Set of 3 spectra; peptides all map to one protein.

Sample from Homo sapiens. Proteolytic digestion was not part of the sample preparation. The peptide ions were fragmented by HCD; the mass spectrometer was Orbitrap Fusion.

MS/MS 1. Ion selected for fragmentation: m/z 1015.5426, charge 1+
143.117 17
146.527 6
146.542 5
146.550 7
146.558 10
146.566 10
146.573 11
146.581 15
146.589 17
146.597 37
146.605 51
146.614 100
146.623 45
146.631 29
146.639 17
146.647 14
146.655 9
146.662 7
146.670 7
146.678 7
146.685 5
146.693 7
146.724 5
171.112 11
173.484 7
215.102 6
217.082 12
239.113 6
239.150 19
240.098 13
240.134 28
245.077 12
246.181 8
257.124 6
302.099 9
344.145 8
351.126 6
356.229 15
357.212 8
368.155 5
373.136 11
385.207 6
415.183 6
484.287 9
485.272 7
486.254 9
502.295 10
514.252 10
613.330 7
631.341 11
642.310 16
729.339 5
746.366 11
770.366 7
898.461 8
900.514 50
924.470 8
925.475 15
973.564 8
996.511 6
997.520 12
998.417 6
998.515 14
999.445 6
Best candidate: GLVDEQQKV
Confidence: 0.99
Peak annotations:
143.117 17 a(2)
146.527 6 none
146.542 5 none
146.550 7 none
146.558 10 none
146.566 10 none
146.573 11 none
146.581 15 none
146.589 17 none
146.597 37 none
146.605 51 none
146.614 100 none
146.623 45 none
146.631 29 none
146.639 17 none
146.647 14 none
146.655 9 none
146.662 7 none
146.670 7 none
146.678 7 none
146.685 5 none
146.693 7 none
146.724 5 none
171.112 11 b(2)
173.484 7 none
215.102 6 none
217.082 12 none
239.113 6 none
239.150 19 none
240.098 13 none
240.134 28 none
245.077 12 none
246.181 8 y(2)
257.124 6 none
302.099 9 none
344.145 8 none
351.126 6 none
356.229 15 y(3)-18
357.212 8 a(4)
368.155 5 none
373.136 11 none
385.207 6 b(4)
415.183 6 none
484.287 9 y(4)-18
485.272 7 y(4)-17
486.254 9 a(5)
502.295 10 y(4)
514.252 10 b(5)
613.330 7 y(5)-18
631.341 11 y(5)
642.310 16 b(6)
729.339 5 y(6)-17
746.366 11 y(6)
770.366 7 b(7)
898.461 8 b(8)
900.514 50 none
924.470 8 none
925.475 15 none
973.564 8 none
996.511 6 none
997.520 12 precursor-18
998.417 6 none
998.515 14 precursor-17
999.445 6 none

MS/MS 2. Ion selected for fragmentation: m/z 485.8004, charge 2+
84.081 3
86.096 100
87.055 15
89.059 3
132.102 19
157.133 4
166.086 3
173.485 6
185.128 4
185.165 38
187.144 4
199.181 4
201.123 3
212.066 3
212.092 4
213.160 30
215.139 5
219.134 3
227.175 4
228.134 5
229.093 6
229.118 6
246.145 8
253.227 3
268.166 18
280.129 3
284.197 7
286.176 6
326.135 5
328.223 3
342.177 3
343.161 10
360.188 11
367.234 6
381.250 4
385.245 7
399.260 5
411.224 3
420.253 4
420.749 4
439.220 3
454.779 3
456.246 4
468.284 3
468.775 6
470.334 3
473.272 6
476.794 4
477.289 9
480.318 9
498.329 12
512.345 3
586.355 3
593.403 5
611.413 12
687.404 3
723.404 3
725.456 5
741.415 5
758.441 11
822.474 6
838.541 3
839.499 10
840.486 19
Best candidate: VLATLLNNL
Confidence: 0.99
Peak annotations:
84.081 3 none
86.096 100 immonium L/I
87.055 15 immonium N
89.059 3 none
132.102 19 y(1)
157.133 4 int. LA-28
166.086 3 none
173.485 6 none
185.128 4 int. LA
185.165 38 a(2)
187.144 4 int. TL-28
199.181 4 int. LL-28
201.123 3 none
212.066 3 none
212.092 4 none
213.160 30 b(2)
215.139 5 int. TL
219.134 3 none
227.175 4 int. LL
228.134 5 y(2)-18
229.093 6 int. NN
229.118 6 y(2)-17
246.145 8 y(2)
253.227 3 none
268.166 18 int. LAT-18
280.129 3 none
284.197 7 b(3)
286.176 6 int. LAT
326.135 5 none
328.223 3 int. TLL
342.177 3 y(3)-18
343.161 10 y(3)-17
360.188 11 y(3)
367.234 6 b(4)-18
381.250 4 none
385.245 7 b(4)
399.260 5 int. LATL
411.224 3 none
420.253 4 none
420.749 4 none
439.220 3 none
454.779 3 none
456.246 4 y(4)-17
468.284 3 none
468.775 6 none
470.334 3 a(5)
473.272 6 y(4)
476.794 4 precursor-18^2
477.289 9 precursor-17^2
480.318 9 b(5)-18
498.329 12 b(5)
512.345 3 none
586.355 3 y(5)
593.403 5 b(6)-18
611.413 12 b(6)
687.404 3 y(6)
723.404 3 none
725.456 5 b(7)
741.415 5 y(7)-17
758.441 11 y(7)
822.474 6 b(8)-17
838.541 3 none
839.499 10 b(8)
840.486 19 none

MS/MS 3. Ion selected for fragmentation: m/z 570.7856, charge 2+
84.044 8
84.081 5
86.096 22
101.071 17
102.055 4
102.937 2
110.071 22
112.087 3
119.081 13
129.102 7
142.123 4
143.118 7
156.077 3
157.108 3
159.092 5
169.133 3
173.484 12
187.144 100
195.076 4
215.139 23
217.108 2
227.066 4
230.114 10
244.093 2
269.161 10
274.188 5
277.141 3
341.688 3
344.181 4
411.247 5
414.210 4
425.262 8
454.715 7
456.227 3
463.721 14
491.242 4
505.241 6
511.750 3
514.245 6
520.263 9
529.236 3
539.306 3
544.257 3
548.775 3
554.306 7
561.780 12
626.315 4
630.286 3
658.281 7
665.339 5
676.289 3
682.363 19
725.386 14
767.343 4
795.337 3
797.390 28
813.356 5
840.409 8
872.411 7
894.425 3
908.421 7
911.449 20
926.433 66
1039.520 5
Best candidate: TLEDQERHL
Confidence: 0.99
Peak annotations:
84.044 8 immonium E-18
84.081 5 none
86.096 22 immonium L/I
101.071 17 immonium Q
102.055 4 immonium E
102.937 2 none
110.071 22 immonium H
112.087 3 immonium R-17
119.081 13 none
129.102 7 none
142.123 4 none
143.118 7 none
156.077 3 none
157.108 3 none
159.092 5 none
169.133 3 none
173.484 12 none
187.144 100 a(2)
195.076 4 none
215.139 23 b(2)
217.108 2 none
227.066 4 none
230.114 10 none
244.093 2 int. DQ
269.161 10 y(2)
274.188 5 none
277.141 3 none
341.688 3 y(5)^2
344.181 4 b(3)
411.247 5 none
414.210 4 int. QER
425.262 8 y(3)
454.715 7 y(7)-18^2
456.227 3 none
463.721 14 y(7)^2
491.242 4 none
505.241 6 b(8)^2
511.750 3 y(8)-17^2
514.245 6 none
520.263 9 y(8)^2
529.236 3 int. DQER
539.306 3 none
544.257 3 none
548.775 3 none
554.306 7 y(4)
561.780 12 precursor-18^2
626.315 4 none
630.286 3 none
658.281 7 none
665.339 5 y(5)-17
676.289 3 none
682.363 19 y(5)
725.386 14 none
767.343 4 none
795.337 3 none
797.390 28 y(6)
813.356 5 none
840.409 8 none
872.411 7 b(7)
894.425 3 none
908.421 7 y(7)-18
911.449 20 none
926.433 66 y(7)
1039.520 5 y(8)
Probably co-isolated: TQADWQHRV/2 at m/z 570.78, with b(2) 230.114, y(2) 274.188, y(3) 411.247, y(4) 539.306, y(5) 725.386, y(6) 840.409, y(7) 911.449

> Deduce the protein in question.
Splicing factor 3B subunit 1 (SF3B1, O75533).

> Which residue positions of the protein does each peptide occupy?
TLEDQERHL (543-551), GLVDEQQKV (693-701), VLATLLNNL (1093-1101).

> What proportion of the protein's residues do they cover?
The protein has 1304 residues and they cover 27 of them (2%).